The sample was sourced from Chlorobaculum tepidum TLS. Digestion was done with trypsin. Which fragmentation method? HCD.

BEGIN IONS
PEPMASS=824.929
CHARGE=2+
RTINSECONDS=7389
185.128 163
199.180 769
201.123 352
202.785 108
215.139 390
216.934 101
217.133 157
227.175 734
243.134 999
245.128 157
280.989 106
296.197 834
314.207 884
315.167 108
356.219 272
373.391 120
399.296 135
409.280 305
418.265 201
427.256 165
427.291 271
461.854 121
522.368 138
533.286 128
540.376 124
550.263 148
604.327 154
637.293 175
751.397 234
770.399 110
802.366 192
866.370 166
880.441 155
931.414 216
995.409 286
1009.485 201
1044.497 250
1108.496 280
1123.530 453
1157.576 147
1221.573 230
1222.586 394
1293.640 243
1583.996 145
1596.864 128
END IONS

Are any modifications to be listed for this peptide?
No, none to report.

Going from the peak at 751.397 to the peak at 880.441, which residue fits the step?
Peak-to-peak difference 129.044; matches glutamate (E), residue mass 129.043.

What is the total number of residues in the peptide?
It contains 15 residues.

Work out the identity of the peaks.
mz,ion
418.265,y4
533.286,y5
604.327,y6
751.397,y7
880.441,y8
1009.485,y9
1123.530,y10
1222.586,y11
1293.640,y12
243.134,b2
356.219,b3
427.256,b4
215.139,a2

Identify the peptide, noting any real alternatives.
1. LEIAVNEEFADATVK: 90%
Looks chimeric with: ILSILIENDSAM[Oxidation]NAK, 2+, precursor 824.43. Ions: b2 227.175, b3 314.207, b4 427.291, b5 540.376, y5 550.263, y6 637.293, y8 866.370, y9 995.409, y10 1108.496, y11 1221.573